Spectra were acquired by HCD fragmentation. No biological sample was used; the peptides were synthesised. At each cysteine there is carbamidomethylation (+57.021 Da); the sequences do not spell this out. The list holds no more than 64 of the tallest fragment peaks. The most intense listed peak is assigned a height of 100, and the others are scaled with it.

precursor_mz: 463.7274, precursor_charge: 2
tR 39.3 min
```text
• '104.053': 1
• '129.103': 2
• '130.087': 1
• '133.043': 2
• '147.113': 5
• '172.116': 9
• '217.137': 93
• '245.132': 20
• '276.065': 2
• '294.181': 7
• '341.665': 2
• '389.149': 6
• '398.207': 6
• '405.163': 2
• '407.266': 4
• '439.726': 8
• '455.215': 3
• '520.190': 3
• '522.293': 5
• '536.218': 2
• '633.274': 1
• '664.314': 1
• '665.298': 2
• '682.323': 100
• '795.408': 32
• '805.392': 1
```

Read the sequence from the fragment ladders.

With a charge of 2+, the precursor at m/z 463.7274 amounts to 925.440 Da as a neutral molecule.

y series, reading in from the C-terminus, initial value water plus a proton (19.018):
y1 147.113: +128.095 = K
y2 294.181: +147.068 = F
y3 407.266: +113.085 = L/I
y4 522.293: +115.027 = D
y5 682.323: +160.030 = C(+57.02)
y6 795.408: +113.085 = L/I
MH+ exceeds the last y ion by 131.04, corresponding to M

For the b series, read from the N-terminus and start from a proton (1.007):
b2 245.132: +244.125 = maybe F + P, or L/I + M; order not shown
b3 405.163: +160.031 = C(+57.02)
b4 520.190: +115.027 = D
b5 633.274: +113.084 = L/I
Step from the final b ion to the whole peptide (MH+ - H2O): 275.16 = maybe F + K; order not shown

Assigned peptide MICDIFK, theoretical mass 925.440 Da. The masses do not tell L from I, so that choice is not read from the ladders.

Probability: 99%
Interpreted peaks: 682.323 y5, 217.137 a2, 795.408 y6, 245.132 b2, 294.181 y2, 398.207 y6²⁺, 389.149 int. ICD, 522.293 y4, 147.113 y1, 407.266 y3, 455.215 parent-NH3²⁺, 520.190 b4, 276.065 int. CD, 536.218 int. CDIF, 665.298 y5-NH3, 341.665 y5²⁺, 133.043 imm C(cam), 405.163 b3, 129.103 y1-H2O, 104.053 imm M, 130.087 y1-NH3, 633.274 b5, 664.314 y5-H2O